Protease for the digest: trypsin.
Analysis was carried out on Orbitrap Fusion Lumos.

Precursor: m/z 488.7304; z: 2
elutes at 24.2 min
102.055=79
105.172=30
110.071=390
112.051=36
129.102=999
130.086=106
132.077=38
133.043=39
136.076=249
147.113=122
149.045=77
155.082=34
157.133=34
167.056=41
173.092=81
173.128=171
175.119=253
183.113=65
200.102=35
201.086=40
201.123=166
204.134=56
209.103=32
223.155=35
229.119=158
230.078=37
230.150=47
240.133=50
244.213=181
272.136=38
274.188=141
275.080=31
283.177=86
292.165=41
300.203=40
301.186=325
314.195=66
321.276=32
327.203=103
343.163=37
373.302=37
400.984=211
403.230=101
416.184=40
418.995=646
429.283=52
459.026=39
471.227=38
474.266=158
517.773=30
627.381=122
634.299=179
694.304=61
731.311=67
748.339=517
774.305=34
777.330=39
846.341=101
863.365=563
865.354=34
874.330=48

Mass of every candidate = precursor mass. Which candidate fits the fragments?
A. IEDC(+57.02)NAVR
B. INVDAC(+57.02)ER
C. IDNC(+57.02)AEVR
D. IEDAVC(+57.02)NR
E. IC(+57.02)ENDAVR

Best fit: C
Tally of matched b and y ions: 3 for A, 3 for B, 9 for C, 2 for D and 3 for E.

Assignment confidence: 99%
Interpreted peaks: 102.055 -> Imm-E, 133.043 -> Imm-C(cam), 175.119 -> y1, 201.123 -> a2, 229.119 -> b2, 274.188 -> y2, 343.163 -> b3, 403.230 -> y3, 474.266 -> y4, 634.299 -> y5, 731.311 -> y6-NH3, 748.339 -> y6, 846.341 -> y7-NH3, 863.365 -> y7